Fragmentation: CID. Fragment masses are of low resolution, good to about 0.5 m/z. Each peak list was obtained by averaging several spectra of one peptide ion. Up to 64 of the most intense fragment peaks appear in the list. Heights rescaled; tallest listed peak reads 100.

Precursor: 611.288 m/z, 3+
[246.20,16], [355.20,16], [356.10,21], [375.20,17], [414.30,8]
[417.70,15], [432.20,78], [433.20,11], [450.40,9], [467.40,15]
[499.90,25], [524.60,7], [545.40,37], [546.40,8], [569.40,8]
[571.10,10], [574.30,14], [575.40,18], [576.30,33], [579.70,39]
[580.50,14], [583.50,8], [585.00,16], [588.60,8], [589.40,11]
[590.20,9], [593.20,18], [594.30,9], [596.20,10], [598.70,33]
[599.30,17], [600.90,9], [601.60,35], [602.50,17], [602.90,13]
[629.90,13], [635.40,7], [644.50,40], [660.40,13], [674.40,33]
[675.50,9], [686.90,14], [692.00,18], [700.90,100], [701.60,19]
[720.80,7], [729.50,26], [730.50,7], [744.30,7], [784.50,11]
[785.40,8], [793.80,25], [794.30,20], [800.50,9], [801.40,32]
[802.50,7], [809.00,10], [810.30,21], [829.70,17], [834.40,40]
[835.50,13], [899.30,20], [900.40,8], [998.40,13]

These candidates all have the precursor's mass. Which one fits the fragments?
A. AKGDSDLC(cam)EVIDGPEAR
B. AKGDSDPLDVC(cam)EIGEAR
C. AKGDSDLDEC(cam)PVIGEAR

B; AKGDSDPLDVC(cam)EIGEAR. Compare the matched b and y ions: 11 for A, 24 for B and 16 for C.

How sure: 99%
Fragment matches: y2 at 246.20 | b4-NH3 at 355.20 | y3 at 375.20 | y4-H2O at 414.30 | y7^2 at 417.70 | y4 at 432.20 | y4+i at 433.20 | b9^2 at 450.40 | y8^2 at 467.40 | b10^2 at 499.90 | y9^2 at 524.60 | y5 at 545.40 | y5+i at 546.40 | b6 at 574.30 | b11^2 at 579.70 | y11^2 at 629.90 | b12-H2O^2 at 635.40 | b12^2 at 644.50 | y6 at 674.40 | y6+i at 675.50 | b13-H2O^2 at 692.00 | b13^2 at 700.90 | b14^2 at 729.50 | b15^2 at 793.80 | b16^2 at 829.70 | y7 at 834.40 | y7+i at 835.50 | b10 at 998.40